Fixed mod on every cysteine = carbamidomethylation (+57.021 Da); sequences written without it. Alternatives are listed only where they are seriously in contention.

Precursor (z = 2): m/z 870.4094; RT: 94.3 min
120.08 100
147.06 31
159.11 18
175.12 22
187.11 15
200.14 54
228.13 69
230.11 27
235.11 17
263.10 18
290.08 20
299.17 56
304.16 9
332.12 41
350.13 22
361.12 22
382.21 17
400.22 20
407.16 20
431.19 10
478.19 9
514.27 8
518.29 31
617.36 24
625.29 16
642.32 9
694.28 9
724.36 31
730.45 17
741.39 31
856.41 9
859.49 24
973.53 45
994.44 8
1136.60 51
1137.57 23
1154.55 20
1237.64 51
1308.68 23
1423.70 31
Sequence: NLATQNVDTAGSFDSVT
Assignment confidence: 0.90
Other contenders: n/a
Modifications: none | Molecular formula: C72H114N20O30 | Mass error: +1.9 ppm | Share of listed intensity explained: 50% | Bond coverage: 6 of 16 | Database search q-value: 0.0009 | From protein: WD repeat and coiled-coil-containing protein (Wdcp, A0A1Y7VJP4) | Residues: 694-710 | Neutral mass: 1738.804 Da
Explained peaks:
120.08  immonium F
200.14  a2+
228.13  b2+
230.11  internal TAG
299.17  b3+
332.12  internal SFD-H2O
350.13  internal SFD
382.21  b4-H2O+
400.22  b4+
407.16  internal GSFD
625.29  b6-NH3+
642.32  b6+
724.36  b7-NH3+
741.39  b7+
856.41  b8+
1154.55  b12-H2O+

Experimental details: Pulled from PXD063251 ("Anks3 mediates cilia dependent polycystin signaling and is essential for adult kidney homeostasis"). In terms of species, the sample is from Mus musculus. Proteins were digested with trypsin. Analysis was carried out on Q Exactive Plus.